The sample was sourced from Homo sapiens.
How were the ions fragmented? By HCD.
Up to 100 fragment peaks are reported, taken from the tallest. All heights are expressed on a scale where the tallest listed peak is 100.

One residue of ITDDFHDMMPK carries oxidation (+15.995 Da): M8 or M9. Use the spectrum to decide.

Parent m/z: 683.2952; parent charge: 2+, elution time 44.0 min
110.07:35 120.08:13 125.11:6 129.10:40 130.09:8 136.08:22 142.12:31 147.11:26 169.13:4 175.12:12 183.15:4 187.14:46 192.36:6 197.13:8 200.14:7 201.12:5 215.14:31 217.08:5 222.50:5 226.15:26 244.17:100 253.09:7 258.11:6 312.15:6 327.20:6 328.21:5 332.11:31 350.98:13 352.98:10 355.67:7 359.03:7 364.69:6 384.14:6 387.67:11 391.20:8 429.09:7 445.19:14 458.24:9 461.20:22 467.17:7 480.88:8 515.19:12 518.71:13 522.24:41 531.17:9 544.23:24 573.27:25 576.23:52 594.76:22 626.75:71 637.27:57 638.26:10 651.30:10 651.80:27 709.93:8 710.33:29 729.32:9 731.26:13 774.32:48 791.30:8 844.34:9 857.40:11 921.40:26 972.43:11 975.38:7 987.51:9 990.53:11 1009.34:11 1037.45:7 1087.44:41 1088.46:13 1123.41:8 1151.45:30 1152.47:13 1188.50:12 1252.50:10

ITDDFHDMM[Oxidation]PK, with M9 as the site. The site that agrees with y3 at 391.20 and b8 at 975.38 is M9 and not M8.

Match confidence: secure
Assignments: 110.07: H immonium, 120.08: F immonium, 129.10: y1-H2O, 130.09: y1-NH3, 147.11: y1, 187.14: a2, 197.13: b2-H2O, 215.14: b2, 217.08: internal-TD, 226.15: y2-H2O, 244.17: y2, 253.09: internal-HD, 312.15: b3-H2O, 327.20: y3-CH4SO, 332.11: internal-TDD, 355.67: y6-CH4SO++, 387.67: y6++, 391.20: y3, 445.19: b4, 458.24: y4-CH4SO, 461.20: y7++, 515.19: internal-DDFH, 518.71: y8++, 522.24: y4, 531.17: internal-HDMM[Oxidation], 544.23: y9-CH4SO++, 573.27: y5-CH4SO, 576.23: y9++, 594.76: y10-CH4SO++, 626.75: y10++, 637.27: y5, 651.30: parent-CH4SO++, 710.33: y6-CH4SO, 729.32: b6, 774.32: y6, 844.34: b7, 857.40: y7-CH4SO, 921.40: y7, 972.43: y8-CH4SO, 975.38: b8, 1151.45: y9, 1188.50: y10-CH4SO, 1252.50: y10